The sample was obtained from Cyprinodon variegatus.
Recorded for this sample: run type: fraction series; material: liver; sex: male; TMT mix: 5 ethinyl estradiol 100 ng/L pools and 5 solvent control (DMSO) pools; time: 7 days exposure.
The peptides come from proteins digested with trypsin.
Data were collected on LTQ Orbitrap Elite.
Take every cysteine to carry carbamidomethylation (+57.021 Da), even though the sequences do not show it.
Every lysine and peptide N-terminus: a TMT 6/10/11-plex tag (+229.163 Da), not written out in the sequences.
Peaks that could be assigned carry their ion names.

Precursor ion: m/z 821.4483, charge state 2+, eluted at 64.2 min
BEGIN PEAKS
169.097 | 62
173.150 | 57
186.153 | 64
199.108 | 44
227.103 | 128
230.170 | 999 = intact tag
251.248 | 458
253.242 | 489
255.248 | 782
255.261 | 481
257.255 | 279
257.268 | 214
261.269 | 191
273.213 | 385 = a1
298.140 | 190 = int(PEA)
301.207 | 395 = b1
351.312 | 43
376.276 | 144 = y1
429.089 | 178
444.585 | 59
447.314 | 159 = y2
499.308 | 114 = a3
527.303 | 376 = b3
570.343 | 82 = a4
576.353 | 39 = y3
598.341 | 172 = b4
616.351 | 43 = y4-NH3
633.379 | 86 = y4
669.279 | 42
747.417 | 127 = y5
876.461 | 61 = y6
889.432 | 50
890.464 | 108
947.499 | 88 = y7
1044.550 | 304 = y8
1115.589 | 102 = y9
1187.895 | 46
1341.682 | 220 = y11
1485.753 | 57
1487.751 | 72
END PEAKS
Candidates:
1) APEAPAENGEAK (prob. 0.99)
Modified residues: only the fixed ones
Chemical formula: C65[13C]8H118N16[15N]2O24
Calculated monoisotopic mass: 1640.8775 Da
Bonds covered: 10 of 11
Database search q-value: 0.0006
Protein's organism: Cyprinodon variegatus
Measured neutral mass: 1640.882 Da
Order taken from the database: P2-E3